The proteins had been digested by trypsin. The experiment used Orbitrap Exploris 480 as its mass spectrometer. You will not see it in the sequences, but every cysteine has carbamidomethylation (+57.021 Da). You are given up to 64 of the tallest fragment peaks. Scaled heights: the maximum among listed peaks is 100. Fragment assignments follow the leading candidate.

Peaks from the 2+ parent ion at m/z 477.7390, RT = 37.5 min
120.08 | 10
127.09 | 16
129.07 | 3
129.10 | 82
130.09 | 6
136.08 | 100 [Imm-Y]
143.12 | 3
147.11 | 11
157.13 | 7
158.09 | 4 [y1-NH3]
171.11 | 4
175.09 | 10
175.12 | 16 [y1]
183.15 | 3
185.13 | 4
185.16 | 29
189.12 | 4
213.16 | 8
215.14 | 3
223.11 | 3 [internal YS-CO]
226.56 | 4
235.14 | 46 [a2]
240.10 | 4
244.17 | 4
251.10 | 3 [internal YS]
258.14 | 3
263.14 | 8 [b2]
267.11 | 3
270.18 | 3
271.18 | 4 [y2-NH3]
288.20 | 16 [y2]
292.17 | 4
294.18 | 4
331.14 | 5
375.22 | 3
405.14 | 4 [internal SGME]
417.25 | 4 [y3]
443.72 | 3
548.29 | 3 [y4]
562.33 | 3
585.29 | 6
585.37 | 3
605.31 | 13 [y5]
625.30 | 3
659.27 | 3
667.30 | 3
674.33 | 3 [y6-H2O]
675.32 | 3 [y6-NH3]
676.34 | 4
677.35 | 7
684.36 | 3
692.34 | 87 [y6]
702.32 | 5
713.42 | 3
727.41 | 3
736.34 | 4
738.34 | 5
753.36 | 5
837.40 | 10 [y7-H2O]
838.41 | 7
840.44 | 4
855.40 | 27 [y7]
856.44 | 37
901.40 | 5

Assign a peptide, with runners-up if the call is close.
VYSGMELR 99%
Likely interfering peptide: IGVVPDEPK/2 at m/z 477.27, with y1 147.11, b2 171.11, y2 244.17, b3 270.18, y5 585.29, y6 684.36, y8 840.44